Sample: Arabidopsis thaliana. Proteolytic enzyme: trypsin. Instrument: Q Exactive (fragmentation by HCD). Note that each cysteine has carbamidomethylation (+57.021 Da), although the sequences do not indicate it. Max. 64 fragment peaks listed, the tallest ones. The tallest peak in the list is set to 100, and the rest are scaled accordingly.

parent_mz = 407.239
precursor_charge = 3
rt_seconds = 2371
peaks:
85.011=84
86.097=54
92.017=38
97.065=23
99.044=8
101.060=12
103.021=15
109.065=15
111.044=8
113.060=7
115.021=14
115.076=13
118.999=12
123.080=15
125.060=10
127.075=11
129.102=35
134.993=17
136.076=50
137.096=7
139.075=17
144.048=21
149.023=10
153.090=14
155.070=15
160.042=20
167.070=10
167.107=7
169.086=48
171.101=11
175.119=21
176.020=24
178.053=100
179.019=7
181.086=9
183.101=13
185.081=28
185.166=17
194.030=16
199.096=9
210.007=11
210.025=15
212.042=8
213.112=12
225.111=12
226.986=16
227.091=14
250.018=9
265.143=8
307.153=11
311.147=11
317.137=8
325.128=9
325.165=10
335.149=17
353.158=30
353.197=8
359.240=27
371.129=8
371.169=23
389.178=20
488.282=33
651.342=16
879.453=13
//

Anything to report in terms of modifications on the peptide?
None to report.

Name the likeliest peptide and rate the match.
LVKEVYEALR, probability 99%

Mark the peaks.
[(86.097, "imm. L/I"), (136.076, "imm. Y"), (175.119, "y1"), (185.166, "a2"), (359.240, "y3"), (488.282, "y4"), (651.342, "y5"), (879.453, "y7")]

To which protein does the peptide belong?
Non-specific phospholipase C4 (NPC4, Q9SRQ7), residues 275 to 284 (shared; other genes: 6).

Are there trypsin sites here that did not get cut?
The missed-cleavage count is 1, with no cut after K3.

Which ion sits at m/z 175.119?
Peak m/z 175.119 -> y1: the last residue (R), charge 1+.